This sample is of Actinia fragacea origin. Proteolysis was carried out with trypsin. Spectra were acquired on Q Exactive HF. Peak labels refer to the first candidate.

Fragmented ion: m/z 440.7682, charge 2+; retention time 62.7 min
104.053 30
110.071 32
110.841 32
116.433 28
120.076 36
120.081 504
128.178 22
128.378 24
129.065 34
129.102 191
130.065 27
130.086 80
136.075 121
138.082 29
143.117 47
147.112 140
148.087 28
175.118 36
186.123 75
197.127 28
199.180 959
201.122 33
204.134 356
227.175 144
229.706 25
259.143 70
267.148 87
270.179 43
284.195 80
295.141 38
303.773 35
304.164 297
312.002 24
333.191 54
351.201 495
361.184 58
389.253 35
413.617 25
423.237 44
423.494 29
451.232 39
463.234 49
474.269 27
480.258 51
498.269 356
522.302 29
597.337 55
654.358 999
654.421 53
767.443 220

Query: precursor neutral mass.
In daltons, 879.522, from (m/z − 1.00728) × 2.

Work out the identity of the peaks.
120.081 (imm F), 129.102 (y(1)-H2O), 130.086 (y(1)-NH3), 147.112 (y(1)), 186.123 (y(2)-H2O), 199.180 (a(2)), 204.134 (y(2)), 227.175 (b(2)), 267.148 (int FF-CO), 270.179 (int LGV), 284.195 (b(3)), 295.141 (int FF), 304.164 (int GVF), 333.191 (y(3)-H2O), 351.201 (y(3)), 451.232 (int GVFF), 480.258 (y(4)-H2O), 498.269 (y(4)), 597.337 (y(5)), 654.358 (y(6)), 767.443 (y(7))

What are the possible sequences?
LLGVFFGK
Certainty: 99%
Could also be: none in contention

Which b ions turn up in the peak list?
b2 and b3.

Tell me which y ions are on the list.
y1, y2, y3, y4, y5, y6 and y7.